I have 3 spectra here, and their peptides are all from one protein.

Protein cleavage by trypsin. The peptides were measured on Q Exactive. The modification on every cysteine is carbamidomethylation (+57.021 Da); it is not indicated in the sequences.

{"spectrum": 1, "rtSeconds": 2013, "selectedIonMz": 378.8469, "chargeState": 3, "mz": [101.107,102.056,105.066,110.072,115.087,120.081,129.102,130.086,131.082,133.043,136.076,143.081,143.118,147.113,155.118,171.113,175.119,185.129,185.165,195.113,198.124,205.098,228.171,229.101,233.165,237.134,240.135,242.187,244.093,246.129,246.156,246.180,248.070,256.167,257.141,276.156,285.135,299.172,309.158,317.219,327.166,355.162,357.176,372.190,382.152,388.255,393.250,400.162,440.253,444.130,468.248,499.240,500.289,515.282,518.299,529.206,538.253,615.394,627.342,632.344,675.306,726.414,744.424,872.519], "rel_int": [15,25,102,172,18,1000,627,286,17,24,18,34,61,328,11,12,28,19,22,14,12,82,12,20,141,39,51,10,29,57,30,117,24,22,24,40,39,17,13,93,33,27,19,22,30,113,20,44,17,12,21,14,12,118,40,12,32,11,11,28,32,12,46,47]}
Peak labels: 147.113 -> y1 | 276.156 -> y2 | 538.253 -> y4 | 675.306 -> y5 | 248.070 -> b2 | 129.102 -> y1-18 | 130.086 -> y1-17 | 237.134 -> int VH | 257.141 -> int HF-28 | 285.135 -> int HF | 400.162 -> int HFD | 529.206 -> int HFDE | 101.107 -> K immonium | 102.056 -> E immonium | 110.072 -> H immonium | 120.081 -> F immonium | 133.043 -> C(cam) immonium
Proposed peptides:
#1 SCLVHFDEK (0.99)
Probable co-eluting peptide: FIKENLAAVK/3 at m/z 378.23, with 246.180 -> y2 | 317.219 -> y3 | 388.255 -> y4 | 518.299 -> b4 | 632.344 -> b5 | 744.424 -> y7 | 872.519 -> y8

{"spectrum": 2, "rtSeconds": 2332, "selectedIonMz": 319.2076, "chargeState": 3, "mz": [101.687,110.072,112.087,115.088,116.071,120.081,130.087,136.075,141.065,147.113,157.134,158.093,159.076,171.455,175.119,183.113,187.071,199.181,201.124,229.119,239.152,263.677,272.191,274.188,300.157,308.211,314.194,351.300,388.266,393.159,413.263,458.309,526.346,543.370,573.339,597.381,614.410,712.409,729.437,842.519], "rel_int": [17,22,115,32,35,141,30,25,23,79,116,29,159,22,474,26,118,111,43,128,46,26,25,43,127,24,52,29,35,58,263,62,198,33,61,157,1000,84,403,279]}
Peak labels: 175.119 -> y1 | 543.370 -> y4 | 272.191 -> y4^2 | 614.410 -> y5 | 729.437 -> y6 | 842.519 -> y7 | 158.093 -> y1-17 | 314.194 -> y2-17 | 413.263 -> y3-17 | 526.346 -> y4-17 | 263.677 -> y4-17^2 | 597.381 -> y5-17 | 712.409 -> y6-17 | 199.181 -> a2 | 159.076 -> int DA-28 | 187.071 -> int DA | 201.124 -> int LD-28 | 229.119 -> int LD | 300.157 -> int LDA | 112.087 -> R-17 immonium
Proposed peptides:
#1 LLDALVRR (0.99)

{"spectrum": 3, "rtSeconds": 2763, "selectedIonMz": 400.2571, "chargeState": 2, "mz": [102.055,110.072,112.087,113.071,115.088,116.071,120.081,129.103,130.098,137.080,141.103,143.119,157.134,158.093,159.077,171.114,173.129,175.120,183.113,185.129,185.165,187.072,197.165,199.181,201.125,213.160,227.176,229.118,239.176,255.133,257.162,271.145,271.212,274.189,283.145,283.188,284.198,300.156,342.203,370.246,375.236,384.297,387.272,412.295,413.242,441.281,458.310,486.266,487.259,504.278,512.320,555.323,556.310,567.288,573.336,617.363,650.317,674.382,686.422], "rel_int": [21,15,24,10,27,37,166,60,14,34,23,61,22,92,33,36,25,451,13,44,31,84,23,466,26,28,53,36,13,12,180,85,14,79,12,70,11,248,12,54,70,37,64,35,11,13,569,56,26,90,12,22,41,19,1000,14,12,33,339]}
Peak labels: 175.120 -> y1 | 274.189 -> y2 | 387.272 -> y3 | 458.310 -> y4 | 573.336 -> y5 | 686.422 -> y6 | 227.176 -> b2 | 342.203 -> b3 | 413.242 -> b4 | 158.093 -> y1-17 | 257.162 -> y2-17 | 370.246 -> y3-17 | 441.281 -> y4-17 | 555.323 -> y5-18 | 556.310 -> y5-17 | 199.181 -> a2 | 157.134 -> int AL-28 | 159.077 -> int DA-28 | 185.129 -> int AL | 185.165 -> int LV-28 | 187.072 -> int DA | 201.125 -> int LD-28 | 213.160 -> int LV | 229.118 -> int LD | 284.198 -> int ALV | 300.156 -> int LDA | 112.087 -> R-17 immonium
Proposed peptides:
#1 LLDALVR (0.99)

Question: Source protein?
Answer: Hexokinase (FUT82_04650, A0A0B7GQK8, Treponema phagedenis).

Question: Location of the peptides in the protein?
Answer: SCLVHFDEK (83-91), LLDALVR (359-365), LLDALVRR (359-366).

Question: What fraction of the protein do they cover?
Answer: 4% (17 of 446 residues).